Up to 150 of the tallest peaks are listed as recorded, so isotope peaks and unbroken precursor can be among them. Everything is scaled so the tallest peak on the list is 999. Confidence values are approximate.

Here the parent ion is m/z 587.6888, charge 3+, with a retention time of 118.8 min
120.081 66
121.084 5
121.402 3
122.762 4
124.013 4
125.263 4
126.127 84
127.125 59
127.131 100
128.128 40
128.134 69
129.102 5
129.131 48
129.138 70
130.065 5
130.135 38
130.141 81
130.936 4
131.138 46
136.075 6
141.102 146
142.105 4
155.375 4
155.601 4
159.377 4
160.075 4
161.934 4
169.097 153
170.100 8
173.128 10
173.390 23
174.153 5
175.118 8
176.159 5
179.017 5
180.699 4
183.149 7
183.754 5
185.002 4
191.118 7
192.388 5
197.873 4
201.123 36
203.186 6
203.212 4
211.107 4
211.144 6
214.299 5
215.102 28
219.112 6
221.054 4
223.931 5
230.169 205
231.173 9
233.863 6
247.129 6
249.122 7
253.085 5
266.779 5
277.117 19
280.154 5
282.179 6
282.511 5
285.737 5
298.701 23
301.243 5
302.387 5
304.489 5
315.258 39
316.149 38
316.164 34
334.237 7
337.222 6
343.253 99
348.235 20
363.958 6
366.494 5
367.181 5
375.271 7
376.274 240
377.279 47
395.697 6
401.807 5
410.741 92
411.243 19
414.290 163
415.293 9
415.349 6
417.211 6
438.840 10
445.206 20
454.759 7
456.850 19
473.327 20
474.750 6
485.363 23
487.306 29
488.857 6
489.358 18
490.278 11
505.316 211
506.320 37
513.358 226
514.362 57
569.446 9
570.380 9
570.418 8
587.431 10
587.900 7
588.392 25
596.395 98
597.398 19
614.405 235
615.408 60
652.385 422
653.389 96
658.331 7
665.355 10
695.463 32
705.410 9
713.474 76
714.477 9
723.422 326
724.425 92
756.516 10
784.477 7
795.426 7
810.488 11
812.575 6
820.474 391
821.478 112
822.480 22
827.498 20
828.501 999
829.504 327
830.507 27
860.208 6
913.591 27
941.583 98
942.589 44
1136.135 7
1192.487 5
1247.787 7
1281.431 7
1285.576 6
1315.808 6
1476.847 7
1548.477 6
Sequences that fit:
- [+229.1629]-IAVTVDIPAFEK[+229.1629] (99%)
Calculated mass: 1760.0490 Da
Precursor mass error: -2.5 ppm
Cleavages seen: 11 of 11
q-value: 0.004
Observed mass: 1760.045 Da
Order not shown by the fragments: none
Marked peaks: immonium F at 120.081, immonium F 13C at 121.084, reporter at 126.127, reporter at 127.125, reporter at 127.131, reporter at 128.128, reporter at 128.134, reporter at 129.131, reporter at 129.138, reporter at 130.135, reporter at 130.141, reporter at 131.138, int(PA-CO) at 141.102, int(PA-CO) 13C at 142.105, int(PA) at 169.097, int(PA) 13C at 170.100, int(VT-CO) at 173.128, int(IP-CO) at 183.149, int(AF-CO) at 191.118, int(VT) at 201.123, int(IP) at 211.144, int(VD) at 215.102, int(AF) at 219.112, tag ion at 230.169, tag ion 13C at 231.173, int(FE-CO) at 249.122, int(FE) at 277.117, int(IPA) at 282.179, a1+ at 315.258, int(TVD) at 316.149, int(PAF) at 316.164, b1+ at 343.253, y1+ at 376.274, y1+ 13C at 377.279, y5++ at 410.741, y5++ 13C at 411.243, b2+ at 414.290, b2+ 13C at 415.293, int(PAFE) at 445.206, a3+ at 485.363, y2-H2O+ at 487.306, y2+ at 505.316, y2+ 13C at 506.320, b3+ at 513.358, b3+ 13C at 514.362, b4-H2O+ at 596.395, b4-H2O+ 13C at 597.398, b4+ at 614.405, b4+ 13C at 615.408, y3+ at 652.385, y3+ 13C at 653.389, b5-H2O+ at 695.463, y4-H2O+ at 705.410, b5+ at 713.474, b5+ 13C at 714.477, y4+ at 723.422, y4+ 13C at 724.425, b6-H2O+ at 810.488, y5+ at 820.474, y5+ 13C at 821.478, y5+ 13C2 at 822.480, b6+ at 828.501, b6+ 13C at 829.504, b6+ 13C2 at 830.507, a7+ at 913.591, b7+ at 941.583, b7+ 13C at 942.589

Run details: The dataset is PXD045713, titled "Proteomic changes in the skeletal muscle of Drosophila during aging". Organism of origin: Drosophila melanogaster. Conditions of this sample: run type: fraction series; strain: w1118; material: thorax (skeletal muscle), male; mixed conditions: age 1 week and 8 weeks; fraction: 2. Digest: trypsin. Tandem mass spectra were obtained on Orbitrap Fusion by means of HCD fragmentation.